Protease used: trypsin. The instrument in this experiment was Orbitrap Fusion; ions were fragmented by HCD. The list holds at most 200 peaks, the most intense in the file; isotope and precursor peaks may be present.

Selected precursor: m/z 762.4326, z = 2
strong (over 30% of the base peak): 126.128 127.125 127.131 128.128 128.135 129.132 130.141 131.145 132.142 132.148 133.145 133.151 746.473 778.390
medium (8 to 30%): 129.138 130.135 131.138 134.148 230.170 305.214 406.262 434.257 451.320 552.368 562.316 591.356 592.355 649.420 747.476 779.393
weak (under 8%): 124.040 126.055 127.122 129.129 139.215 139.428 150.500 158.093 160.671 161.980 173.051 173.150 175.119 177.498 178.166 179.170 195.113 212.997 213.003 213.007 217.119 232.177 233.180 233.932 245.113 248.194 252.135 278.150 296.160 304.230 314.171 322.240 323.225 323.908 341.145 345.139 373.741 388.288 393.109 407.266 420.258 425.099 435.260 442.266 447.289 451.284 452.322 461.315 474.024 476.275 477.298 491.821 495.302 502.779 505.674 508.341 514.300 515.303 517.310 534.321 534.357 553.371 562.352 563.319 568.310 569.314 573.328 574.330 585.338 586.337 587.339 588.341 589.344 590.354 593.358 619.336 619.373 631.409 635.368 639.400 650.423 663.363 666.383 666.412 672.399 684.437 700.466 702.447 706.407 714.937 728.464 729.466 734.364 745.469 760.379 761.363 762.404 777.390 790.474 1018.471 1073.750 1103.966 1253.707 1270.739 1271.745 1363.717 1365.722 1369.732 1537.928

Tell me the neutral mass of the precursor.
Take the m/z, subtract 1.00728, multiply what remains by 2, and you get 1522.851 Da.

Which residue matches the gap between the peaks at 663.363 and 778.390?
For a gap of 115.027, the match is aspartate (D), with residue mass 115.027.

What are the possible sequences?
{"(+304.21)-EQTDPPTK(+304.21)": "99%"}

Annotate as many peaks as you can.
y4+ (746.47) | b4+ (778.39) | reporter (127.13) | reporter (127.13) | reporter (126.13) | reporter (128.14) | reporter (131.15) | reporter (128.13) | reporter (130.14) | reporter (129.13) | reporter (132.14) | reporter (132.15) | reporter (133.15) | reporter (133.15) | reporter (134.15) | y3+ (649.42) | y4+ isotope (747.48) | b1+ (434.26) | reporter (130.14) | y1+ (451.32) | reporter (131.14) | b4+ isotope (779.39) | intact tag (305.21) | b2+ (562.32) | y2+ (552.37) | a1+ (406.26) | reporter (129.14) | y2-H2O+ (534.36) | b4-H2O+ (760.38) | b3+ (663.36) | y4-H2O+ (728.46) | a2+ (534.32) | y3+ isotope (650.42) | b1+ isotope (435.26) | y1+ isotope (452.32) | a3+ (635.37) | int. PPT (296.16) | b2+ isotope (563.32) | y4-H2O+ isotope (729.47) | int. PP (195.11) | y4++ (373.74) | y3-H2O+ (631.41) | y2+ isotope (553.37) | reporter (127.12) | a1+ isotope (407.27) | int. QTD (345.14) | reporter (129.13) | int. PPT-H2O (278.15)

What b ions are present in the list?
b1, b2, b3 and b4.

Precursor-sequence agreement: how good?
The calculated m/z comes out at 762.4317, for an error of +1.2 ppm.

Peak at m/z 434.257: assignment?
The ion b1+ gives the peak at m/z 434.257; it corresponds to the first residue (E), charge 1+.